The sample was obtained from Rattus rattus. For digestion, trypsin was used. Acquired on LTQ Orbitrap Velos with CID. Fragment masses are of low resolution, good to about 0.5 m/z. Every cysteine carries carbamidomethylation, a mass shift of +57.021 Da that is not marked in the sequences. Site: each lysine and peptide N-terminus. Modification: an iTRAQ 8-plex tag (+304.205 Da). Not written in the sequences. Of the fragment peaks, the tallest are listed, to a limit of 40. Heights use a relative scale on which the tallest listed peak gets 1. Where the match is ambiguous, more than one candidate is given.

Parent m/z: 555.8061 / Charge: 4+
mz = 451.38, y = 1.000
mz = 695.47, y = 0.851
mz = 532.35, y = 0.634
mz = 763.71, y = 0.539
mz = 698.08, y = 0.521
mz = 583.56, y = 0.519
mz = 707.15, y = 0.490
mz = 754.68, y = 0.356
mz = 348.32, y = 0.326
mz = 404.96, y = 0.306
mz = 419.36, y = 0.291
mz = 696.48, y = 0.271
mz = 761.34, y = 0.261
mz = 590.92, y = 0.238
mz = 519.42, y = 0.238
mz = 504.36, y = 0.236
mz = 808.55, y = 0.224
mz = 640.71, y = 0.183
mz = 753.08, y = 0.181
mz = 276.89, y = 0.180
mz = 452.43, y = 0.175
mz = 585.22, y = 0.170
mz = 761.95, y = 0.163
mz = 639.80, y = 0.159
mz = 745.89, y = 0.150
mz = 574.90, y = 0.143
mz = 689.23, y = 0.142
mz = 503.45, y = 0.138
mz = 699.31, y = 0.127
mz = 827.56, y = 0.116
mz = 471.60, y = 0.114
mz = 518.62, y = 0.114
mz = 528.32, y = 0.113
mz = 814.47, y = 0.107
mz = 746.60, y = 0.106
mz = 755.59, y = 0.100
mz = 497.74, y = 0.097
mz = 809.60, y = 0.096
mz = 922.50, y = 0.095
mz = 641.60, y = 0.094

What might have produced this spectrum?
#1 NLYINNELQDFTK (prob. 99%)

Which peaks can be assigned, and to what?
m/z 276.89: y2²⁺
m/z 348.32: b3²⁺
m/z 404.96: b4²⁺
m/z 419.36: b1
m/z 451.38: y1
m/z 452.43: y1 13C
m/z 504.36: a2
m/z 528.32: y6²⁺
m/z 532.35: b2
m/z 583.56: b7²⁺
m/z 695.47: b3
m/z 696.48: b3 13C
m/z 698.08: y9-H2O²⁺
m/z 707.15: y9²⁺
m/z 763.71: y10²⁺
m/z 808.55: b4
m/z 809.60: b4 13C
m/z 814.47: y4
m/z 922.50: b5